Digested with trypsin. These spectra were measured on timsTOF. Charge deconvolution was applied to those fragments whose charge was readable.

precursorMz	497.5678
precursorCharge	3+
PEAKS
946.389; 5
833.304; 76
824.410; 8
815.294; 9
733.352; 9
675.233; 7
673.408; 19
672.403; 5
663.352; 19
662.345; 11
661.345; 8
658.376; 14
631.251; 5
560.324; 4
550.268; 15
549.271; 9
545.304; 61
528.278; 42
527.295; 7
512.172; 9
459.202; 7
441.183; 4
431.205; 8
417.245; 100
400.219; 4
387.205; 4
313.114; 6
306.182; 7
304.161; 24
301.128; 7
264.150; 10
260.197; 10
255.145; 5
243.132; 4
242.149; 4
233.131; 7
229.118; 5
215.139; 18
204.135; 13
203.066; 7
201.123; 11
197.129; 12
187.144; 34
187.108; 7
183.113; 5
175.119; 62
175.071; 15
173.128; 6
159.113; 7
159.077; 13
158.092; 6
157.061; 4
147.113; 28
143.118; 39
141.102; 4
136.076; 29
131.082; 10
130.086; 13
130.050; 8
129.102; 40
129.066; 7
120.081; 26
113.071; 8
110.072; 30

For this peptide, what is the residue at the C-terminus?
Arginine (R)

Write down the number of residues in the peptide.
Length: 13 residues.

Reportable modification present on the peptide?
Nope.

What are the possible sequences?
GTYHGDSDLQLER
Estimated confidence: almost certain
Alternative assignments: none found

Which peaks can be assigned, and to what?
- 175.12: y1
- 304.16: y2
- 417.25: y3
- 545.30: y4
- 159.08: b2
- 459.20: b4
- 631.25: b6
- 833.30: b8
- 946.39: b9
- 158.09: y1-NH3
- 400.22: y3-NH3
- 527.30: y4-H2O
- 528.28: y4-NH3
- 264.15: y4-H2O(2+)
- 441.18: b4-H2O
- 815.29: b8-H2O
- 131.08: a2
- 431.21: a4
- 175.07: int(DS-CO)
- 201.12: int(DL-CO)
- 203.07: int(DS)
- 215.14: int(LE-CO)
- 229.12: int(DL)
- 242.15: int(LQ)
- 243.13: int(LE)
- 301.13: int(YH)
- 110.07: H immonium
- 136.08: Y immonium

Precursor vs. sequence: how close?
The computed m/z is 497.5672; the error is therefore +1.2 ppm.

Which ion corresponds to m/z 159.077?
Identity of m/z 159.077: b2 - the first 2 residues (GT), charge 1+.

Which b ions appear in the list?
b2, b4, b6, b8 and b9.